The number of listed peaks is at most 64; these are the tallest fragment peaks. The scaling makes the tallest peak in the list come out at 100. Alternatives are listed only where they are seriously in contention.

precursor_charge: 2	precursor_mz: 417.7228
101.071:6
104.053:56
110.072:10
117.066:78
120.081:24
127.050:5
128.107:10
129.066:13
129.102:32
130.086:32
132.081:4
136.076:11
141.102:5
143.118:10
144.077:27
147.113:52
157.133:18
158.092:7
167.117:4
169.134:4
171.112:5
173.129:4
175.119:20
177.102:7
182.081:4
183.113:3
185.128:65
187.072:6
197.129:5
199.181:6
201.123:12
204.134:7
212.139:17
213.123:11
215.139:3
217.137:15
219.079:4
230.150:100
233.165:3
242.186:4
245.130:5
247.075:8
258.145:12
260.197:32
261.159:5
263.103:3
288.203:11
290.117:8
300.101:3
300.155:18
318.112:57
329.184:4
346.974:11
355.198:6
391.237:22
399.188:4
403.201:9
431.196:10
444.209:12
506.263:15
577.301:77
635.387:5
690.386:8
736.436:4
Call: (cam)-SLADMIK 90%
Calculated monoisotopic mass: 833.4317 Da; Precursor error: -0.8 ppm; Bond coverage: 6 of 6; Neutral mass: 833.431 Da
Fragment assignments:
- 147.113: y1+ +K
- 260.197: y2+ +I
- 391.237: y3+ +M
- 506.263: y4+ +D
- 577.301: y5+ +A
- 690.386: y6+ +L
- 258.145: b2+ +(cam)-SL
- 329.184: b3+ +A
- 444.209: b4+ +D
- 129.102: y1-H2O+
- 130.086: y1-NH3+
- 242.186: y2-H2O+
- 117.066: a1+
- 230.150: a2+
- 157.133: int(LA-CO)
- 185.128: int(LA)
- 187.072: int(AD)
- 217.137: int(MI-CO)
- 219.079: int(DM-CO)
- 245.130: int(MI)
- 247.075: int(DM)
- 300.155: int(LAD)
- 318.112: int(ADM)
- 431.196: int(LADM)
- 104.053: M immonium

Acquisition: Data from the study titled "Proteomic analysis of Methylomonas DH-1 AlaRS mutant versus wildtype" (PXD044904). Taxon: Methylomonas sp. Experimental condition: strain: DH-1; material: cells; medium: nitrate mineral salts medium with 20% methane. The proteins underwent trypsin digestion. Note that the data were acquired on Q Exactive Plus with HCD fragmentation.